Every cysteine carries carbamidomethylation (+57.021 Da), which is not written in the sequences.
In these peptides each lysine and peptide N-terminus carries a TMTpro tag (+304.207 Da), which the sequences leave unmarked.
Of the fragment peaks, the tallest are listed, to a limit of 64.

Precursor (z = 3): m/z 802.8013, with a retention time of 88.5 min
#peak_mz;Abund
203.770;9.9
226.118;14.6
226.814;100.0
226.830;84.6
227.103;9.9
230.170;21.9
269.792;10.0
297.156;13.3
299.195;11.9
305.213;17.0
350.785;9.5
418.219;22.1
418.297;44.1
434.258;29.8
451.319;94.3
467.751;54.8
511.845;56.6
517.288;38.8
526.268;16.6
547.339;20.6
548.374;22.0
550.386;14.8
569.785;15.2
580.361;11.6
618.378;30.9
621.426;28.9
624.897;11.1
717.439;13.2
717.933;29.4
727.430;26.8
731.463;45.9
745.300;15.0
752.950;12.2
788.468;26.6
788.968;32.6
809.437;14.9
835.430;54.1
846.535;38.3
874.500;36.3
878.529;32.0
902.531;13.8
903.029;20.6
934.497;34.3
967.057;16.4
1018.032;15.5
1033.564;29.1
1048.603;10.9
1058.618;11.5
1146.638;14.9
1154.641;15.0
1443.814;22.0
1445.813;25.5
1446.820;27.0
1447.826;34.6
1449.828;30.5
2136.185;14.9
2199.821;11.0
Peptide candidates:
* LDNGMVVLLVSDPQAVK [very high, 99%]
Mods: only the fixed ones
Formula: C95[13C]14H186N22[15N]4O31S
Explained intensity: 31%
Order not fixed by the main ion series: D2-M5, L9-V10, P13-Q14
Interpreted peaks: y1 451.319, b5 835.430, b1 418.297, y5 846.535, b11 M+2 1447.826, b6 934.497, b7 1033.564, y3 621.426, b11 M+1 1446.820, b11 1445.813, whole tag 305.213, b8 1146.638, y2 550.386, int. PQA 297.156, y7 1048.603
Probable second peptide in the scan: ELALFFEK, 2+, precursor 802.98. Ions: b2 547.339, y2 580.361, b3 618.378, y3 727.430, b4 731.463, y4 874.500, b5 878.529, y6 1058.618, b7 1154.641

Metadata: Proteins were subjected to digestion with trypsin. What were the spectra measured on? Orbitrap Fusion Lumos.